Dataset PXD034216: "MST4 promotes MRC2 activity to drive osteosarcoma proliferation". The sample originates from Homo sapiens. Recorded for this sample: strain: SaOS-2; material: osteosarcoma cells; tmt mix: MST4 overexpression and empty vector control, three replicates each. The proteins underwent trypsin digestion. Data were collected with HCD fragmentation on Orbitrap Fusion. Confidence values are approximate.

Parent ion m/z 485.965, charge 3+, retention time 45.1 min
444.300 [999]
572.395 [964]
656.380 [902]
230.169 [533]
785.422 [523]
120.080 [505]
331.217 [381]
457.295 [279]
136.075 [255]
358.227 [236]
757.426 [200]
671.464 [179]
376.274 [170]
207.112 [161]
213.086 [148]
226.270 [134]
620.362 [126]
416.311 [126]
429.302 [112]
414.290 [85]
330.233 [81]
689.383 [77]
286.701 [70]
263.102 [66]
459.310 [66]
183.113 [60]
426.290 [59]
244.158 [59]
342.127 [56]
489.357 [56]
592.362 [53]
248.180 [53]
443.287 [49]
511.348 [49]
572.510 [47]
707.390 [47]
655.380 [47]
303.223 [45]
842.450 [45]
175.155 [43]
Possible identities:
1. (tmt)-TLPDEVLT(-h2o)K(tmt) - 90%
Modifications: a TMT 6/10/11-plex tag on the N-terminus, dehydration on T8 and a TMT 6/10/11-plex tag on K9
Molecular formula: C61[13C]8H116N12[15N]2O19
Theoretical neutral mass: 1454.8750 Da
Share of listed intensity explained: 65%
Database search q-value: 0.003
Source protein: Apoptosis inhibitor 5 (API5, Q9BZZ5)
Measured neutral mass: 1454.873 Da
Stretches of unproven order: P3-D4
Interpreted peaks: y1 = 376.27; y2 = 459.31; y3 = 572.40; y3^2+ = 286.70; y4 = 671.46; b1 = 331.22; b2 = 444.30; b4 = 656.38; b5 = 785.42; b2-18 = 426.29; a1 = 303.22; a5 = 757.43; int. PD = 213.09; int. PDE = 342.13; whole tag = 230.17